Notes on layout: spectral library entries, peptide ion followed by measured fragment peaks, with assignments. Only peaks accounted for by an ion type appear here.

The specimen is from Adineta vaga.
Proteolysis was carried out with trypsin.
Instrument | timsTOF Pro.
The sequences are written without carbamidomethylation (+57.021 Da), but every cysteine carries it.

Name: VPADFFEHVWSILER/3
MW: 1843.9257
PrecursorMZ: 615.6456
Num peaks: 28
263.10 4 internal-DF
284.13 12 internal-PAD
410.17 7 internal-DFF
414.18 4 internal-FEH
417.25 17 y3
431.19 7 internal-PADF
472.22 11 b8++
520.29 10 y8++
530.33 9 y4
582.63 48 y14+++
599.35 9 y5-H2O
617.36 64 y5
658.34 11 y10++
707.30 40 internal-PADFFE
731.88 16 y11++
732.38 20 y11++ iso1
789.40 39 y12++
803.44 100 y6
806.37 5 b7
824.91 58 y13++
864.92 6 y14-NH3++
873.44 23 y14++
873.94 27 y14++ iso1
902.51 40 y7
943.43 8 b8
1039.57 17 y8
1168.62 11 y9
1315.68 5 y10
Confidence: 0.99

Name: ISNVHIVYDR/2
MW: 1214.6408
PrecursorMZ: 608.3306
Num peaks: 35
251.15 5 internal-HI
273.12 4 y2-NH3
290.15 3 y2
297.16 13 b3-H2O
301.15 4 internal-SNV
315.17 11 b3
386.24 14 a4
401.72 34 y6++
414.24 10 b4
436.18 8 y3-NH3
438.21 11 internal-SNVH
451.25 11 y7++
453.21 21 y3
464.26 3 internal-NVHI
499.76 3 y8-NH3++
508.27 18 y8++
523.30 22 a5
533.29 4 b5-H2O
534.27 8 b5-NH3
542.78 6 y9-H2O++
543.28 9 y9-NH3++
551.29 33 b5
551.79 47 y9++
552.28 98 y4
599.32 10 p-H2O++
599.82 13 p-NH3++
636.38 8 a6
664.38 21 b6
665.36 100 y5
763.45 9 b7
802.42 99 y6
901.49 17 y7
998.50 3 y8-NH3
1015.53 16 y8
1102.56 13 y9
Confidence: 0.99